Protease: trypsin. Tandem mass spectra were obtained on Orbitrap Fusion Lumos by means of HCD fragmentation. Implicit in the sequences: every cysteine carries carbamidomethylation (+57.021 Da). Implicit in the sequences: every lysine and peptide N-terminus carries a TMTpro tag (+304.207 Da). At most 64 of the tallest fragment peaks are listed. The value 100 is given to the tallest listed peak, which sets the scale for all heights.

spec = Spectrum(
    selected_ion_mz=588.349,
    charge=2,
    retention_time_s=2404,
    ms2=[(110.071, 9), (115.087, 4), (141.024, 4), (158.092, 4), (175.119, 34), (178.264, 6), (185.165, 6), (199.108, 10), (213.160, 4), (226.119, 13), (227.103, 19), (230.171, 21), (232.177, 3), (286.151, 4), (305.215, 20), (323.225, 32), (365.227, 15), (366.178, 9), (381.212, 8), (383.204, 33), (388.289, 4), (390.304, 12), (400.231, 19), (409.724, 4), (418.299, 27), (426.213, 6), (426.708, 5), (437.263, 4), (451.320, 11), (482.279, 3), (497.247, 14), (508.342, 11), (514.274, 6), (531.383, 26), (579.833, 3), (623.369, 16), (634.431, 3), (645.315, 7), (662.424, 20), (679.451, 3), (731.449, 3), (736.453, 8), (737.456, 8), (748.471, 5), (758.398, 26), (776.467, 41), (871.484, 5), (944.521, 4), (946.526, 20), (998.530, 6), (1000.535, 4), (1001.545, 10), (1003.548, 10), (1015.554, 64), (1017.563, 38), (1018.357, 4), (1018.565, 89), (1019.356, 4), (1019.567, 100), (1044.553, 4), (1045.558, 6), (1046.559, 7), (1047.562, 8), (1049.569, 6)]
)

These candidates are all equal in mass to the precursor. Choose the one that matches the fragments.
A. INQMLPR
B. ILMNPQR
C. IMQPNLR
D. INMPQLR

B, that is, ILMNPQR. Match counts for b and y ions: 3 for A, 9 for B, 3 for C and 3 for D.

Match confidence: almost certain, 99%
Explained peaks:
y1-NH3: 158.092
y1: 175.119
y2-NH3: 286.151
tag ion: 305.215
y3-NH3: 383.204
a1: 390.304
y3: 400.231
b1: 418.299
y4-NH3: 497.247
y4: 514.274
b2: 531.383
precursor-NH3 2+: 579.833
a3: 634.431
y5: 645.315
b3: 662.424
a4: 748.471
y6: 758.398
b4: 776.467